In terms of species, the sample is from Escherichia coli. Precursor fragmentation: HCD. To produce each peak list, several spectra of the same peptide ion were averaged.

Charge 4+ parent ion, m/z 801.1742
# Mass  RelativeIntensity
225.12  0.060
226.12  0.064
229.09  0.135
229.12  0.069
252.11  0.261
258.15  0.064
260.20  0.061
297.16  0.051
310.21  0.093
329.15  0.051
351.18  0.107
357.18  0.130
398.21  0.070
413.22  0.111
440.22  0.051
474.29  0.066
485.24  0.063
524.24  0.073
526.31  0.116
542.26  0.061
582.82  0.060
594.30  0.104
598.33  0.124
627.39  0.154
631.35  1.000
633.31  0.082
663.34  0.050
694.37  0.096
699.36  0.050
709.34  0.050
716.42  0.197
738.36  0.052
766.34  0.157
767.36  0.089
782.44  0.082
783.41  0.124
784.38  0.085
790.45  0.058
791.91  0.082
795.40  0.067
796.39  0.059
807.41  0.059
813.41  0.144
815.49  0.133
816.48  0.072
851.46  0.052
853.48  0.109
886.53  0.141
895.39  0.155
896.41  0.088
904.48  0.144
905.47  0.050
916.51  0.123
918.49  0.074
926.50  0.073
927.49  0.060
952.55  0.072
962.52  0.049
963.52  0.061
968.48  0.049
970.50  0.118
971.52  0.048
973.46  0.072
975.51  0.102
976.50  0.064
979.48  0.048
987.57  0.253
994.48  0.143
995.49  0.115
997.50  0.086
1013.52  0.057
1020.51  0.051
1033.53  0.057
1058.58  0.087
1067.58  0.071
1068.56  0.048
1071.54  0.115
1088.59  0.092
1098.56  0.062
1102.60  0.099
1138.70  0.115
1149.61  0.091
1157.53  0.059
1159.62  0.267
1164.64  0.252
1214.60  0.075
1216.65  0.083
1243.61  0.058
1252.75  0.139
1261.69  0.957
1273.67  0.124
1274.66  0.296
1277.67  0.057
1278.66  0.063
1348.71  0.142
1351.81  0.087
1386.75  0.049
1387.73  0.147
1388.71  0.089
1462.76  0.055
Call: IQDAGLSQISVTN[Deamidated]SAINNLPPDVDLVITHR
P(correct): 0.30
Lower-ranked matches: IQDAGLSQISVTNSAIN[Deamidated]NLPPDVDLVITHR (prob. 0.30); IQDAGLSQISVTNSAINN[Deamidated]LPPDVDLVITHR (prob. 0.25)
The doubt is over which residue is modified.
Organism: Escherichia coli
Assigned peaks, taking the likeliest candidate: 225.12 -> b2-NH3, 258.15 -> int(GLS), 357.18 -> b3, 413.22 -> y3, 485.24 -> b5, 524.24 -> int(PPDVD), 526.31 -> y4, 582.82 -> y10++, 598.33 -> b6, 631.35 -> y11++, 795.40 -> b8-H2O, 796.39 -> b8-NH3, 813.41 -> b8, 853.48 -> y7, 926.50 -> b9, 952.55 -> y8, 995.49 -> b10-H2O, 1013.52 -> b10, 1067.58 -> y9, 1068.56 -> y9 iso1, 1164.64 -> y10, 1261.69 -> y11, 1387.73 -> y26++